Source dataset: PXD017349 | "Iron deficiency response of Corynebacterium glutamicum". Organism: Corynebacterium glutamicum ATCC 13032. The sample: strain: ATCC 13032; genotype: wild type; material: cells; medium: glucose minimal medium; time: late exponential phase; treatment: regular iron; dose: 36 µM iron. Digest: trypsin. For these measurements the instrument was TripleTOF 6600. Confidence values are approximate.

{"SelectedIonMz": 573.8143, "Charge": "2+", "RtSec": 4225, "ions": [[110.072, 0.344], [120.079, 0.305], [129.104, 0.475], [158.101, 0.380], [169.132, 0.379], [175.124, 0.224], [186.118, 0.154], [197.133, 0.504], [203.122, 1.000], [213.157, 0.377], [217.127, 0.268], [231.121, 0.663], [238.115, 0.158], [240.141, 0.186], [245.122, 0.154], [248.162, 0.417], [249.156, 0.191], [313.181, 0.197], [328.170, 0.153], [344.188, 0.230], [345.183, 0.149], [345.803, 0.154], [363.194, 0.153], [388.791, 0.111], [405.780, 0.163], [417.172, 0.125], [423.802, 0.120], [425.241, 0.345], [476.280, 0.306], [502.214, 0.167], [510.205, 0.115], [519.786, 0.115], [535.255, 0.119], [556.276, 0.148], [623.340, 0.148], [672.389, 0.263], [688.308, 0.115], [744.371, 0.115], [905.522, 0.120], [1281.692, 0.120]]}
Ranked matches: {"MVLMPVIDTK": "confident, 99%"}
Chemical formula: C51H91N11O14S2
Intensity explained: 32%
From protein: Protein translocase subunit SecA 1 (secA1, Q8NSB6)
Species: Corynebacterium glutamicum
Neutral mass: 1145.614 Da
Residues whose order the peaks leave open: M1-V2, L3-V6, T9-K10
Annotation: [(248.16, "y2+"), (363.19, "y3+"), (476.28, "y4+"), (231.12, "b2+"), (129.10, "y1-H2O+"), (345.18, "y3-H2O+"), (203.12, "a2+")]